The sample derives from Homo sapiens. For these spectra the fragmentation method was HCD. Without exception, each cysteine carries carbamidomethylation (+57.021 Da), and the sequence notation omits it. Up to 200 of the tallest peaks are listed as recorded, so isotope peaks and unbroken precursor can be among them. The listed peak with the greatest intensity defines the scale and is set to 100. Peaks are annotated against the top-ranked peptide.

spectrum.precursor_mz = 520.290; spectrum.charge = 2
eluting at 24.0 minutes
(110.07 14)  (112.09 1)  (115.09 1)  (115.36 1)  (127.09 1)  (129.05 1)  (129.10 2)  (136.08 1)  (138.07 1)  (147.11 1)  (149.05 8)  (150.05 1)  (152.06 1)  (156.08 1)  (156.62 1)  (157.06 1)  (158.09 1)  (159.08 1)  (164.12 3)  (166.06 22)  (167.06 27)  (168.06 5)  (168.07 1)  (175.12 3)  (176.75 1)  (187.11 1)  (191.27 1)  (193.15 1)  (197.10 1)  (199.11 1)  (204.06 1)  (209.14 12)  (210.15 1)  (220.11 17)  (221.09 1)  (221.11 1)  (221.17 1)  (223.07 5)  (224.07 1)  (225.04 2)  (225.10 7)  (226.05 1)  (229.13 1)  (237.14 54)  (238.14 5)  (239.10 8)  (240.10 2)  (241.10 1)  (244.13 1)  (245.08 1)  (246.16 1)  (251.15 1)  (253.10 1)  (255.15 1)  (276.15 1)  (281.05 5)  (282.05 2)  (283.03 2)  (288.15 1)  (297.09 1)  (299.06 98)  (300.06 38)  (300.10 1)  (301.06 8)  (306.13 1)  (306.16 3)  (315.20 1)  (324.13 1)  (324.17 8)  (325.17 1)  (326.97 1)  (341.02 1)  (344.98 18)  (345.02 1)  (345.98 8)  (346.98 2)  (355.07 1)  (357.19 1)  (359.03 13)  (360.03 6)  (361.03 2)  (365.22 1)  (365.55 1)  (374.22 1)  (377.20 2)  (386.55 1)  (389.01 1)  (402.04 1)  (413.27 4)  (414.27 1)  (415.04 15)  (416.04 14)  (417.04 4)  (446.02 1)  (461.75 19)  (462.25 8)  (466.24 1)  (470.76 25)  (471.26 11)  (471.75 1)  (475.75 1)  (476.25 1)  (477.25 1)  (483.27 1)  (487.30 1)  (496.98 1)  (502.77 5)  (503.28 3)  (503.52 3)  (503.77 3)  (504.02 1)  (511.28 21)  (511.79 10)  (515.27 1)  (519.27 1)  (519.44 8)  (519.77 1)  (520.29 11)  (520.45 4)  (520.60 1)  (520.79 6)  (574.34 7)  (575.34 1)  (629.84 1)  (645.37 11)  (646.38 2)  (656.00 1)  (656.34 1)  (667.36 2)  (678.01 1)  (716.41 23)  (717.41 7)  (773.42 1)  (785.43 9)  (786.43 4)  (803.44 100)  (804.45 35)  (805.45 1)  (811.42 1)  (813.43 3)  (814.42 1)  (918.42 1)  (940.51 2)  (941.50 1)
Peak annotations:
- y1, 175.12
- y2, 246.16
- y3, 374.22
- y4, 487.30
- y5, 574.34
- y6, 645.37
- y7, 716.41
- y8, 803.44
- y9, 940.51
- y9++, 470.76
- b2, 237.14
- b3, 324.17
- b5, 466.24
- y1-NH3, 158.09
- y2-NH3, 229.13
- y3-NH3, 357.19
- y8-H2O, 785.43
- y9-H2O++, 461.75
- b3-H2O, 306.16
- b4-H2O, 377.20
- a2, 209.14
- prec-H2O++, 511.28
- prec++, 520.29
- int(SA), 159.08
- int(HS-CO), 197.10
- int(HS), 225.10
- imm H, 110.07
- imm R-NH3, 112.09
- a2 M+1, 210.15
- b2 M+1, 238.14
- b3 M+1, 325.17
- y9-H2O++ M+1, 462.25
- y9++ M+1, 471.26
- y9++ M+2, 471.75
- prec-H2O++ M+1, 511.79
- prec++ M+1, 520.79
- y5 M+1, 575.34
- y6 M+1, 646.38
- y7 M+1, 717.41
- y8 M+1, 804.45
- y8 M+2, 805.45
Putative IDs:
* VHSAASLQAR, very strong
Modified residues: none; Calculated mass: 1038.5570 Da; Matched intensity: 51%; Protein match: Tumor necrosis factor receptor superfamily member 19 (TNFRSF19, Q9NS68); Residues: 271-280; Protein's organism: Homo sapiens; Order not shown by the fragments: none